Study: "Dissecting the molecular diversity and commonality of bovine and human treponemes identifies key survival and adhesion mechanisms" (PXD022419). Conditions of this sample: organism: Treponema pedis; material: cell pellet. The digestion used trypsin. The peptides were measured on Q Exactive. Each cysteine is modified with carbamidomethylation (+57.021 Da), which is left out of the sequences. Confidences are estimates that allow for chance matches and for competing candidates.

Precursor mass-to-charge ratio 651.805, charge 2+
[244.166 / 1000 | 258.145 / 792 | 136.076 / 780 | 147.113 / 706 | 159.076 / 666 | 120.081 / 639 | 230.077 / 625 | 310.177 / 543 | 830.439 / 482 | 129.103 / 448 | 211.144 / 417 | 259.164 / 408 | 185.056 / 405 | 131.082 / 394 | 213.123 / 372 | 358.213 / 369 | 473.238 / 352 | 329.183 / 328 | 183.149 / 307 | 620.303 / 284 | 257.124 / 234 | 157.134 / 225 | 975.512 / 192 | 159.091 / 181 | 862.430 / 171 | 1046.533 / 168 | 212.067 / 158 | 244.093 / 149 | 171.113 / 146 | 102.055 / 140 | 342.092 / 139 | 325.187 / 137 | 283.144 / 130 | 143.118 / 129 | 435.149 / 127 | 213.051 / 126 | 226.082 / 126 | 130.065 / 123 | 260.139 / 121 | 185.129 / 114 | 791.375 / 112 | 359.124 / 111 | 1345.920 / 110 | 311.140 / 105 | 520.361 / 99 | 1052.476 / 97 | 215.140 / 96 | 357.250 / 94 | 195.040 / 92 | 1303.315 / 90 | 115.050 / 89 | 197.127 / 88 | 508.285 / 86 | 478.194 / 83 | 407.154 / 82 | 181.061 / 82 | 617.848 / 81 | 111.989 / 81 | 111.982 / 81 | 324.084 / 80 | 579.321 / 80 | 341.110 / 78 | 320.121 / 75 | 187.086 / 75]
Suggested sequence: DNENPLFYYK (99%)
PTMs: none; Theoretical neutral mass: 1301.5928 Da; Bond coverage: 7 of 9; From protein: PDZ domain-containing protein (TPE_1004, S5ZTN6); Neutral mass: 1301.595 Da
Assignments:
[244.166 / 1000 none | 258.145 / 792 none | 136.076 / 780 imm Y | 147.113 / 706 y1+ | 159.076 / 666 none | 120.081 / 639 imm F | 230.077 / 625 b2+ | 310.177 / 543 y2+ | 830.439 / 482 y6+ | 129.103 / 448 y1-H2O+ | 211.144 / 417 none | 259.164 / 408 none | 185.056 / 405 none | 131.082 / 394 none | 213.123 / 372 none | 358.213 / 369 internal PLF | 473.238 / 352 y3+ | 329.183 / 328 none | 183.149 / 307 none | 620.303 / 284 y4+ | 257.124 / 234 none | 157.134 / 225 none | 975.512 / 192 none | 159.091 / 181 none | 862.430 / 171 none | 1046.533 / 168 none | 212.067 / 158 b2-H2O+ | 244.093 / 149 none | 171.113 / 146 none | 102.055 / 140 imm E | 342.092 / 139 b3-NH3+ | 325.187 / 137 internal NPL | 283.144 / 130 none | 143.118 / 129 none | 435.149 / 127 none | 213.051 / 126 b2-NH3+ | 226.082 / 126 none | 130.065 / 123 none | 260.139 / 121 none | 185.129 / 114 none | 791.375 / 112 none | 359.124 / 111 b3+ | 1345.920 / 110 none | 311.140 / 105 none | 520.361 / 99 none | 1052.476 / 97 none | 215.140 / 96 none | 357.250 / 94 none | 195.040 / 92 none | 1303.315 / 90 none | 115.050 / 89 none | 197.127 / 88 none | 508.285 / 86 none | 478.194 / 83 none | 407.154 / 82 none | 181.061 / 82 none | 617.848 / 81 none | 111.989 / 81 none | 111.982 / 81 none | 324.084 / 80 none | 579.321 / 80 none | 341.110 / 78 b3-H2O+ | 320.121 / 75 none | 187.086 / 75 none]
Apparently also in the isolation window: SAVALADDGFLPK (2+, m/z 652.35): b2+ 159.076, y2+ 244.166, b3+ 258.145, b4+ 329.183, y3+ 357.250, y8+ 862.430, y9+ 975.512